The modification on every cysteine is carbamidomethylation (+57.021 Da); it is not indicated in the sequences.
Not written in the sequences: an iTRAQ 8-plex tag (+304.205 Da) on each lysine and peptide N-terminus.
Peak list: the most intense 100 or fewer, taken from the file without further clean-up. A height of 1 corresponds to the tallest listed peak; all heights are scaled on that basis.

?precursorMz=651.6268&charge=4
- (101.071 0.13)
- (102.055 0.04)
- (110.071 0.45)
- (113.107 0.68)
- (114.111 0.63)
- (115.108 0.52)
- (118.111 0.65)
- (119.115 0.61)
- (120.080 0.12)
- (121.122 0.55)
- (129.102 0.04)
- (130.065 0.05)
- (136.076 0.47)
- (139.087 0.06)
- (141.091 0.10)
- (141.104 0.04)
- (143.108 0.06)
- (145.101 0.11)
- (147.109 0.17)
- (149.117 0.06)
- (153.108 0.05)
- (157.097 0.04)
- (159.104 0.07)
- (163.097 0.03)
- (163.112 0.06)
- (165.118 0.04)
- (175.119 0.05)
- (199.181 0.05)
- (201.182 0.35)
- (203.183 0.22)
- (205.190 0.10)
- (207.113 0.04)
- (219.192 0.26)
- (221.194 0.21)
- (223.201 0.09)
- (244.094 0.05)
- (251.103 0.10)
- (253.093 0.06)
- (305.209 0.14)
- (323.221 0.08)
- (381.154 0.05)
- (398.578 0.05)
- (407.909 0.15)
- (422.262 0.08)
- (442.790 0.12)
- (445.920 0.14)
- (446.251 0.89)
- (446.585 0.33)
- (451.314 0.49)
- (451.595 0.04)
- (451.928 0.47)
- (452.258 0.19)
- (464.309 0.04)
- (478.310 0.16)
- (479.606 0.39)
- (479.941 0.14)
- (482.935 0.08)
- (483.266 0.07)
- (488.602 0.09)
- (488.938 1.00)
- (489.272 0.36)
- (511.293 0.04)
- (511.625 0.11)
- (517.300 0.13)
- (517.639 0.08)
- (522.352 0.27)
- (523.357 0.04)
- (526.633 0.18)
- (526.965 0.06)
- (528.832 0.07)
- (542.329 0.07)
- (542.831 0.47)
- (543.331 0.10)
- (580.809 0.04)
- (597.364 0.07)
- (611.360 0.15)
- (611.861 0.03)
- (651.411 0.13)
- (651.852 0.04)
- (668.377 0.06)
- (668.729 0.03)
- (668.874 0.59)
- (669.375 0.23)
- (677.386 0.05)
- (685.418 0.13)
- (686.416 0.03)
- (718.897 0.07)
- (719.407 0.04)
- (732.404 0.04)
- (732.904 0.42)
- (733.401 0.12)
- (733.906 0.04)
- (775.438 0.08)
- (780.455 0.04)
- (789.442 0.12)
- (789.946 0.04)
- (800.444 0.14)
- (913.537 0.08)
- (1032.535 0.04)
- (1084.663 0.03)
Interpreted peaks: 451.314: y1 +K; 522.352: y2 +A; 685.418: y3 +Y; 800.444: y4 +N[Deamidated]; 913.537: y5 +L; 442.790: b2^2 +FK; 478.310: b3^2 +A; 1084.663: b4 +E; 542.831: b4^2; 611.360: b5^2 +H; 407.909: b5^3; 668.874: b6^2 +D; 446.251: b6^3; 732.904: b7^2 +Q; 488.938: b7^3; 789.442: b8^2 +L; 526.633: b8^3; 244.094: internal-DQ; 253.093: internal-HD; 101.071: imm(Q); 102.055: imm(E); 110.071: imm(H); 136.076: imm(Y); 305.209: tag ion; 113.107: tag reporter; 114.111: tag reporter; 115.108: tag reporter; 118.111: tag reporter; 119.115: tag reporter; 121.122: tag reporter; 446.585: b6^3 iso1; 489.272: b7^3 iso1; 523.357: y2 iso1; 526.965: b8^3 iso1; 543.331: b4^2 iso1; 611.861: b5^2 iso1; 669.375: b6^2 iso1; 686.416: y3 iso1; 733.401: b7^2 iso1; 733.906: b7^2 iso2; 789.946: b8^2 iso1
What it could be:
* FKAEHDQLLLN[Deamidated]YAK [almost certain, 99%]
Mods: deamidation on N11
Formula: C99[13C]21H191N28[15N]3O32
Precursor error: -4.1 ppm
Bonds covered: 12 of 13

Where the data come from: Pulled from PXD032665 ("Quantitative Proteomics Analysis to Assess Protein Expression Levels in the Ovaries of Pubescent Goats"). The biological material was derived from Capra hircus. Recorded for this sample: strain: Anhui white goat; material: ovary; itraq mix: prepubertal and pubertal ovaries. Digestion protease: trypsin. Data acquired on Q Exactive HF.